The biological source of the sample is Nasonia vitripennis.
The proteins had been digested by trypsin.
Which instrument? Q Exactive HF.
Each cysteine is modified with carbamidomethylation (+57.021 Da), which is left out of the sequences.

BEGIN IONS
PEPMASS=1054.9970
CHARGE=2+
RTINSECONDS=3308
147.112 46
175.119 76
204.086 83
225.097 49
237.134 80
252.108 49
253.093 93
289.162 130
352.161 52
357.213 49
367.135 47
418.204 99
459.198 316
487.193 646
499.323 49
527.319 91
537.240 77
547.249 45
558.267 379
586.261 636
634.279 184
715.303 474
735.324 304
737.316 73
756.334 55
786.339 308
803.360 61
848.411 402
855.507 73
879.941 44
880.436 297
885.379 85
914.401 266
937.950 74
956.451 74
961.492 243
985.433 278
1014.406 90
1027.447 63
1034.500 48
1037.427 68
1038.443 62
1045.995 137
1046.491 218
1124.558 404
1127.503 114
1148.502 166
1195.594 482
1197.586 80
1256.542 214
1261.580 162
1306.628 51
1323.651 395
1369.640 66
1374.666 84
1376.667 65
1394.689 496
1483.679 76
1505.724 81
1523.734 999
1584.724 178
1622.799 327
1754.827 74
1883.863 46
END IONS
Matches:
1) AYDHVEAQAYILTSEEGGR	confident
Mass error: -0.8 ppm
Explained intensity: 82%
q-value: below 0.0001
Organism: Nasonia vitripennis
Measured neutral mass: 2107.979 Da
Order taken from the database: A1-Y2
Annotated peaks: 175.119 = y1 +R; 289.162 = y3 +GG; 418.204 = y4 +E; 547.249 = y5 +E; 634.279 = y6 +S; 735.324 = y7 +T; 848.411 = y8 +L; 961.492 = y9 +I; 1124.558 = y10 +Y; 1195.594 = y11 +A; 1323.651 = y12 +Q; 1394.689 = y13 +A; 1523.734 = y14 +E; 1622.799 = y15 +V; 880.436 = y16++ +H; 937.950 = y17++ +D; 487.193 = b4; 586.261 = b5 +V; 715.303 = b6 +E; 786.339 = b7 +A; 914.401 = b8 +Q; 985.433 = b9 +A; 1148.502 = b10 +Y; 1261.580 = b11 +I; 1374.666 = b12 +L; 1306.628 = y12-NH3; 1376.667 = y13-H2O; 1505.724 = y14-H2O; 459.198 = a4; 558.267 = a5; 1045.995 = precursor-H2O++; 1046.491 = precursor-NH3++; 225.097 = DH-CO internal; 237.134 = HV internal; 253.093 = DH internal; 352.161 = DHV internal